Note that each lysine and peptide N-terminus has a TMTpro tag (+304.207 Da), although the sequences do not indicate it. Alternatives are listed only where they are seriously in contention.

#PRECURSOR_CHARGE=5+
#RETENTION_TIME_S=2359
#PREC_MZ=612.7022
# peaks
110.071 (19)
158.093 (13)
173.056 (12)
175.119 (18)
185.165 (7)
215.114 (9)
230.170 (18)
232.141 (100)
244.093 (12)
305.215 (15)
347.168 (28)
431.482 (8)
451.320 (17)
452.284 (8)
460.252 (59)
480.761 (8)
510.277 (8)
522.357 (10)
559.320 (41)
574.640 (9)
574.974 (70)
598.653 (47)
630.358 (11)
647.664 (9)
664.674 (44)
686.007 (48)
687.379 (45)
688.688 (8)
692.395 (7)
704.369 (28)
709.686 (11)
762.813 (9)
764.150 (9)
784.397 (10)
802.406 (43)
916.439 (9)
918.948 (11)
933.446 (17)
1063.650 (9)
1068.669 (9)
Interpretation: FHDKRDAEDAM[Oxidation]DAMDGAVLDGR
Est. probability: 0.98
Also possible: n/a
Monoisotopic mass: 3058.4734 Da
Precursor error: +0.4 ppm
Matched intensity: 77%
Marked peaks:
* 110.07 = imm. H
* 158.09 = y1-NH3+
* 173.06 = internal-DG
* 175.12 = y1+
* 215.11 = y2-NH3+
* 232.14 = y2+
* 244.09 = internal-DGA
* 305.22 = cleaved tag
* 347.17 = y3+
* 452.28 = b1+
* 460.25 = y4+
* 559.32 = y5+
* 574.97 = b9+++
* 598.65 = b10+++
* 630.36 = y6+
* 647.66 = b11+++
* 686.01 = b12+++
* 687.38 = y7+
* 704.37 = b3+
* 709.69 = b13+++
* 784.40 = y8-H2O+
* 802.41 = y8+
* 933.45 = y9+

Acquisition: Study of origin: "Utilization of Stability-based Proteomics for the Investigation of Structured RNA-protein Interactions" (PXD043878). The sample comes from Homo sapiens. Sample details: strain: LNCaP; material: nuclear lysate. Proteolysis: trypsin. Instrument and fragmentation method: Orbitrap Exploris 480, HCD.